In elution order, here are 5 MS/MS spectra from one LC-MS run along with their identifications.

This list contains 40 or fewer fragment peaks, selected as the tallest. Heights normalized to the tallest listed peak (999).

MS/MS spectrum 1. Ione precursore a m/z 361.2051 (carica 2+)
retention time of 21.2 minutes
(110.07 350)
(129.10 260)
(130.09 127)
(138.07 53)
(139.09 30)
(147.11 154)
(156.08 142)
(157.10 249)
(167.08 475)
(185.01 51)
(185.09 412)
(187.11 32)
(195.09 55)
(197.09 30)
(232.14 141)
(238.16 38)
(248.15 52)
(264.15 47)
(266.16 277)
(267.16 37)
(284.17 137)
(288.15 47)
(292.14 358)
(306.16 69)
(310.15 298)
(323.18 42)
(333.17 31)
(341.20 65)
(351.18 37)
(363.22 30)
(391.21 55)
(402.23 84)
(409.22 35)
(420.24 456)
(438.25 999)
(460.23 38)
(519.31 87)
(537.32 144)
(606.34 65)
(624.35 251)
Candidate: PSVPGHK
Estimated probability: 99%
Elemental formula: C32H52N10O9
Backbone bonds with an ion: 6 of 6
Protein: Interferon regulatory factor 2-binding protein 1 (IRF2BP1, Q8IU81)
Protein's organism: Homo sapiens
Neutral mass: 720.396 Da
Order not fixed by the main ion series: none
Peak annotations: 110.07 (immonium H), 129.10 (y1-H2O), 130.09 (y1-NH3), 147.11 (y1), 157.10 (a2), 167.08 (b2-H2O), 185.09 (b2), 187.11 (int(SV)), 195.09 (int(GH)), 266.16 (y2-H2O), 284.17 (y2), 292.14 (int(PGH)), 323.18 (y3-H2O), 341.20 (y3), 391.21 (int(VPGH)), 420.24 (y4-H2O), 438.25 (y4), 537.32 (y5), 606.34 (y6-H2O), 624.35 (y6)

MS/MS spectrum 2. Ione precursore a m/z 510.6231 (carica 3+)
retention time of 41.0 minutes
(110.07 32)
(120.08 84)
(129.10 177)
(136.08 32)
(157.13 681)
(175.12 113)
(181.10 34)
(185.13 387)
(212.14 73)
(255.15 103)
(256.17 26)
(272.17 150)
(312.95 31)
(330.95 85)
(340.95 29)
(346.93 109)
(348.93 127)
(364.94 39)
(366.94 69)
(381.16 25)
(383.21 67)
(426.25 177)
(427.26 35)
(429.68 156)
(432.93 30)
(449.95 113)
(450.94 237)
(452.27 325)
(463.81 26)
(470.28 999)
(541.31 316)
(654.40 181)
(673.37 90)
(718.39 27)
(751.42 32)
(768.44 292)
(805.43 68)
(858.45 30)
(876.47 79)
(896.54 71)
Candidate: PPRAPSRNLAPTPR
Estimated probability: 90%
Elemental formula: C66H112N24O18
Backbone bonds with an ion: 6 of 13
Protein: Interferon regulatory factor 2-binding protein 1 (IRF2BP1, Q8IU81)
Protein's organism: Homo sapiens
Neutral mass: 1528.847 Da
Order not fixed by the main ion series: P1-R7, P11-T12
Peak annotations: 157.13 (int(LA-CO)), 175.12 (y1), 185.13 (int(LA)), 255.15 (y2-NH3), 272.17 (y2), 452.27 (y4-H2O), 470.28 (y4), 541.31 (y5), 654.40 (y6), 751.42 (y7-NH3), 768.44 (y7)

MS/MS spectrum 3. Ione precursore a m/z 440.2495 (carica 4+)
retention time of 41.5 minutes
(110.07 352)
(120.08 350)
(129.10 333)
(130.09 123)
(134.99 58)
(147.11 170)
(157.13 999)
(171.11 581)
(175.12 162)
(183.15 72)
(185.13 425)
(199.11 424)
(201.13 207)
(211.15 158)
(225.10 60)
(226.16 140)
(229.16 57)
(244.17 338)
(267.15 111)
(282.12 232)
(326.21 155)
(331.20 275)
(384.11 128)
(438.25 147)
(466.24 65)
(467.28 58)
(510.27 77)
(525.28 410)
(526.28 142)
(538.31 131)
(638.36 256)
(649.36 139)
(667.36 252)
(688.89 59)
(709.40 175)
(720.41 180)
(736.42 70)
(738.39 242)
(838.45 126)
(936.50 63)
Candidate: [Acetyl]-PIAALKNVAEALGHSPK
Estimated probability: 90%
Elemental formula: C79H132N22O23
Backbone bonds with an ion: 7 of 16
Protein: Interferon regulatory factor 2-binding protein 1 (IRF2BP1, Q8IU81)
Protein's organism: Homo sapiens
Neutral mass: 1756.969 Da
Order not fixed by the main ion series: P1-A9, G13-H14
Peak annotations: 110.07 (immonium H), 129.10 (y1-H2O), 130.09 (y1-NH3), 147.11 (y1), 226.16 (y2-H2O), 244.17 (y2), 282.12 (int(GHS)), 331.20 (y3), 525.28 (y5), 638.36 (y6), 709.40 (y7), 838.45 (y8)

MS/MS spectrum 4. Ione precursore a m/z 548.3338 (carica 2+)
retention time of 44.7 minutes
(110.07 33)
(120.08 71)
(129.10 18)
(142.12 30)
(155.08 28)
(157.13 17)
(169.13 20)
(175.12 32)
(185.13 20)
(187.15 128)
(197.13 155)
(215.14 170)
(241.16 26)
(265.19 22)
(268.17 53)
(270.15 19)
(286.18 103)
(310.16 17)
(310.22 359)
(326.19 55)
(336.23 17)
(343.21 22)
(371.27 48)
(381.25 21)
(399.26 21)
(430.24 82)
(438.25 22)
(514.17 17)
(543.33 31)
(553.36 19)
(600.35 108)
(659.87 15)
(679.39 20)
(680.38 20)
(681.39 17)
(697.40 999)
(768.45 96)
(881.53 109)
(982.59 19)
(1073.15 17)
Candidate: LTLAPGLSPAR
Estimated probability: 99%
Elemental formula: C49H86N14O14
Backbone bonds with an ion: 8 of 10
Protein: Interferon regulatory factor 2-binding protein 1 (IRF2BP1, Q8IU81)
Protein's organism: Homo sapiens
Neutral mass: 1094.653 Da
Order not fixed by the main ion series: L1-T2, P9-A10
Peak annotations: 155.08 (int(PG)), 157.13 (int(LA-CO)), 175.12 (y1), 185.13 (int(LA)), 187.15 (a2), 197.13 (b2-H2O), 215.14 (b2), 268.17 (int(PGL)), 286.18 (int(TLA)), 310.22 (b3-H2O), 326.19 (y3-NH3), 343.21 (y3), 381.25 (b4-H2O), 399.26 (b4), 430.24 (y4), 543.33 (y5), 600.35 (y6), 679.39 (y7-H2O), 680.38 (y7-NH3), 697.40 (y7), 768.45 (y8), 881.53 (y9)

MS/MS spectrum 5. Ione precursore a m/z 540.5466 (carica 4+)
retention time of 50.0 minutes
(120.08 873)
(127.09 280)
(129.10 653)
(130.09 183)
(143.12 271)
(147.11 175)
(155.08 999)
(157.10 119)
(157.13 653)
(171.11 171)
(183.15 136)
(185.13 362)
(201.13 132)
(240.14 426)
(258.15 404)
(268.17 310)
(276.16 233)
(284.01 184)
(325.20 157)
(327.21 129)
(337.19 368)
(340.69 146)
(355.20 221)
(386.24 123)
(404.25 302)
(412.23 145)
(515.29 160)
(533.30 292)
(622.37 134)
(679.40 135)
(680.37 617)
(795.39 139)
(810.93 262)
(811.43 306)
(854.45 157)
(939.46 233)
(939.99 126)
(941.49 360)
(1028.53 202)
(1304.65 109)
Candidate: LAPGLSPARPLFGSDFEKEK
Estimated probability: 99%
Elemental formula: C99H155N25O29
Backbone bonds with an ion: 10 of 19
Protein: Interferon regulatory factor 2-binding protein 1 (IRF2BP1, Q8IU81)
Protein's organism: Homo sapiens
Neutral mass: 2158.157 Da
Order not fixed by the main ion series: L1-A2, P3-L5, P7-F12, G13-S14
Peak annotations: 120.08 (immonium F), 127.09 (int(PG-CO)), 129.10 (y1-H2O), 130.09 (y1-NH3), 143.12 (int(GL-CO)), 147.11 (y1), 155.08 (int(PG)), 157.13 (a2), 171.11 (int(GL)), 185.13 (b2), 201.13 (int(LS)), 258.15 (y2-H2O), 268.17 (int(PGL)), 276.16 (y2), 325.20 (int(PAR)), 340.69 (y5^2+), 355.20 (int(PGLS)), 386.24 (y3-H2O), 404.25 (y3), 412.23 (int(SPAR)), 515.29 (y4-H2O), 533.30 (y4), 680.37 (y5), 795.39 (y6), 810.93 (y14^2+), 811.43 (y14^2+ iso1), 854.45 (y15^2+), 939.46 (y8)

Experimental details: The biological source of the sample is Homo sapiens. Fragmentation used: HCD.